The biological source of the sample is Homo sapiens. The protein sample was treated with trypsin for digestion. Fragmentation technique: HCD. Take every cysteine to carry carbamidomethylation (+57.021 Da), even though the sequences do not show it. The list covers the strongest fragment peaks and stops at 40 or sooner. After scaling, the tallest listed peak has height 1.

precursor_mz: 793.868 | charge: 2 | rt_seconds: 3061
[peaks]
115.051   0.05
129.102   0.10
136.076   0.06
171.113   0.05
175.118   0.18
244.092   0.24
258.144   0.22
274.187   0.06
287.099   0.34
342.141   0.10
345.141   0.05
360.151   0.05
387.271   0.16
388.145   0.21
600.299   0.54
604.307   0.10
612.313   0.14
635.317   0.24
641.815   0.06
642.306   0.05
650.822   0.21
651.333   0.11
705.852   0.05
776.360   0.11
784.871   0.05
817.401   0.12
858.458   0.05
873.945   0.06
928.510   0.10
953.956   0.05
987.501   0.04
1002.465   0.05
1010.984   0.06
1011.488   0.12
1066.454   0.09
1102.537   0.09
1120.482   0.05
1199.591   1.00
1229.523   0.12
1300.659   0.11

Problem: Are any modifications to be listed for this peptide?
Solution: Yes. Mods: carbamylation on the N-terminus.

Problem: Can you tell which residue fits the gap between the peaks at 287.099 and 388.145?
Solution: The observed gap, 101.046, agrees with the residue mass of threonine (T), 101.048.

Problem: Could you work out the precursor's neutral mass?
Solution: That works out to 1585.721 Da: (m/z − 1.00728) × 2.

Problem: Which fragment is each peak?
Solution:
y_1	175.12
y_2	274.19
y_3	387.27
y_8	987.50
y_9	1102.54
y_10	1199.59
y_10 2+	600.30
y_11 2+	650.82
b_2	287.10
b_3	388.15
y_11-H2O 2+	641.82
y_11-NH3 2+	642.31
y_12-H2O 2+	705.85
a_3	360.15
int EN	244.09

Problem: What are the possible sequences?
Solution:
  (carb)-DQTPDENEEVIVR - confident, 99%

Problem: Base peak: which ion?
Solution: m/z 1199.591 = y_10; the last 10 residues (PDENEEVIVR), charge 1+.